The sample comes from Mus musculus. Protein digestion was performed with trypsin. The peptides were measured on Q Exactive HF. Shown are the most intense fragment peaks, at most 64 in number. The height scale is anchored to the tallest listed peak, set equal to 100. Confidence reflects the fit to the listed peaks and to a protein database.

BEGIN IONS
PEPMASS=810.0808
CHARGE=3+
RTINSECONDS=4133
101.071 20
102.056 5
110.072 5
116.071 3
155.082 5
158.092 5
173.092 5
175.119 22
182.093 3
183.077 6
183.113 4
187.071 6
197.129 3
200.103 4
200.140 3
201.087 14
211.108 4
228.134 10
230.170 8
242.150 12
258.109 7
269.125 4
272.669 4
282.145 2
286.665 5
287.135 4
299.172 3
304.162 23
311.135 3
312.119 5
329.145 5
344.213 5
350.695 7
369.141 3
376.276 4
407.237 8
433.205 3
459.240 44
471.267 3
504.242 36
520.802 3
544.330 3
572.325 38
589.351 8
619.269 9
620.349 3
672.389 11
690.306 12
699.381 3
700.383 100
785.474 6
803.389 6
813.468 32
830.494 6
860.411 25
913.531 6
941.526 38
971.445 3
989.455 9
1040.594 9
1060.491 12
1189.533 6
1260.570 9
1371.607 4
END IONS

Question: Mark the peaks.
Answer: 700.383: b4, 459.240: b2, 941.526: b6, 572.325: b3, 504.242: y4, 813.468: b5, 860.411: y8, 304.162: y2, 175.119: y1, 101.071: immonium Q, 201.087: int AE, 242.150: int LQ, 690.306: y6, 1060.491: y10, 672.389: a4, 228.134: int QV, 989.455: y9, 619.269: y5, 1040.594: b7, 1260.570: y12, 230.170: cleaved tag, 258.109: int AEG, 1189.533: y11, 187.071: int EG, 913.531: a6, 785.474: a5, 183.077: int AE-18, 803.389: y7, 102.056: immonium E, 158.092: y1-17, 173.092: int AE-28, 329.145: int QAE, 344.213: b1, 287.135: y2-17, 200.103: int QA, 1371.607: y13-17, 311.135: int QAE-18, 971.445: y9-18, 299.172: int VQA, 544.330: a3, 433.205: y3, 200.140: int QV-28

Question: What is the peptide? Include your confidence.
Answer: (tmt)-NDLQLQVQAEAEGLADAEER
Probability: 99%
Next best: nothing close

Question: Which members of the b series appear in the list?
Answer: b1, b2, b3, b4, b5, b6 and b7.

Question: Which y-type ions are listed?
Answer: y1, y2, y3, y4, y5, y6, y7, y8, y9, y10, y11 and y12.

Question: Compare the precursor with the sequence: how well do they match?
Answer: The calculated value is m/z 810.0766, and the resulting error is +5.2 ppm.